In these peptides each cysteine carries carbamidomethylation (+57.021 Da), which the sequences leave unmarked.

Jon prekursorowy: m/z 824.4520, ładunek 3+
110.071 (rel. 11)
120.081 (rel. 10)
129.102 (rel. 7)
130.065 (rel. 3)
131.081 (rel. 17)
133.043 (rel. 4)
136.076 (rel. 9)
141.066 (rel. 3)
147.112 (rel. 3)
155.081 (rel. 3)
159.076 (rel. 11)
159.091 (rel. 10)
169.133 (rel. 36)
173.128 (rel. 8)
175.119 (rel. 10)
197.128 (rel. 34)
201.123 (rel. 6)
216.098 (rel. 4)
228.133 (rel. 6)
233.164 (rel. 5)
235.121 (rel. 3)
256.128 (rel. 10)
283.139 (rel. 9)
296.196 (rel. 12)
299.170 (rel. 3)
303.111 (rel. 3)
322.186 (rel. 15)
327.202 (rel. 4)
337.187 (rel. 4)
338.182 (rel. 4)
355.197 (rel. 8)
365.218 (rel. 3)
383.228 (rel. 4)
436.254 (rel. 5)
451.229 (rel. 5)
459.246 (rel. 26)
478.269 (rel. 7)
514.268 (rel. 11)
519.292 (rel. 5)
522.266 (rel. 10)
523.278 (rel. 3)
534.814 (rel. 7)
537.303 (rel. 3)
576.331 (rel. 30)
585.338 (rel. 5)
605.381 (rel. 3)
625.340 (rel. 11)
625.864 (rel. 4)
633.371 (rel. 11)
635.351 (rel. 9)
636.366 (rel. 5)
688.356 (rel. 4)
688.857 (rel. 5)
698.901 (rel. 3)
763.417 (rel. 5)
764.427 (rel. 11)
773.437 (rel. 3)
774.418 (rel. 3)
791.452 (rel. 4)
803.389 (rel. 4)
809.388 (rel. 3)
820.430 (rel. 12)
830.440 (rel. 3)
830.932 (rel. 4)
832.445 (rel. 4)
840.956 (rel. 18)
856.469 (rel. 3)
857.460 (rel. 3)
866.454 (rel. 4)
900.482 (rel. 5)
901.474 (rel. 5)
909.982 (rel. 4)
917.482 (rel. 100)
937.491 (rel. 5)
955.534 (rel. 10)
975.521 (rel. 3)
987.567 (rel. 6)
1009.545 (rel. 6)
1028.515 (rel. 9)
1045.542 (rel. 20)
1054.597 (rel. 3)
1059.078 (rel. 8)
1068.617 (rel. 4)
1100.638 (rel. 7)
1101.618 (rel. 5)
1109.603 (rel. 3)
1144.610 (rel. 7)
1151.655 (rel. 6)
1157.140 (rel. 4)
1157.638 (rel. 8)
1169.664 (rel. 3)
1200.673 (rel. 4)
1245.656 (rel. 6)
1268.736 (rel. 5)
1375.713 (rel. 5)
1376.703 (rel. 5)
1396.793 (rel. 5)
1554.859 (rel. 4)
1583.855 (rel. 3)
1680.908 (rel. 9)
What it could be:
#1 SAPVVSIHPPQLTVQPGQLAEFR: 99%
Modifications: none
Chemical formula: C112H179N31O32
Calculated monoisotopic mass: 2470.3332 Da
Precursor error: +0.4 ppm
Explained intensity: 67%
Cleavages seen: 17 of 22
Protein: Basement membrane-specific heparan sulfate proteoglycan core protein (HSPG2, P98160)
Location: 1864-1886
Protein's organism: Homo sapiens
Stretches of unproven order: S1-A2, S6-H8, P10-L12
Assignments: 110.071 -> imm. H, 120.081 -> imm. F, 131.081 -> a2, 141.066 -> b2-H2O, 155.081 -> internal PG, 159.076 -> b2, 169.133 -> internal PV-CO, 173.128 -> internal SI-CO, 175.119 -> y1, 197.128 -> internal PV, 201.123 -> internal SI, 228.133 -> a3, 256.128 -> b3, 283.139 -> internal QPG, 296.196 -> internal PVV, 299.170 -> internal GQL, 322.186 -> y2, 327.202 -> a4, 337.187 -> b4-H2O, 338.182 -> internal SIH, 355.197 -> b4, 383.228 -> internal PVVS, 436.254 -> b5-H2O, 451.229 -> y3, 459.246 -> y8^2, 514.268 -> y9-H2O^2, 522.266 -> y4, 523.278 -> y9^2, 537.303 -> internal PPQLT, 633.371 -> internal PVVSIH, 635.351 -> y5, 636.366 -> b7-H2O, 763.417 -> y6, 773.437 -> b8-H2O, 820.430 -> y7, 832.445 -> y15-NH3^2, 840.956 -> y15^2, 900.482 -> y16-H2O^2, 917.482 -> y8, 1009.545 -> y18^2, 1028.515 -> y9-NH3, 1045.542 -> y9, 1059.078 -> y19^2, 1144.610 -> y10, 1157.140 -> y21^2, 1157.638 -> y21^2 M+1, 1245.656 -> y11, 1554.859 -> b15, 1583.855 -> y14, 1680.908 -> y15

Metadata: The biological material was derived from Homo sapiens. Urine ultrafiltration separating proteins (retentate, digested) from endogenous peptides (filtrate); each fractionated into pooled fractions (3-5, 6, 7-9); LC-MS/MS on Q Exactive, duplicate injections. Tandem mass spectra were obtained by HCD.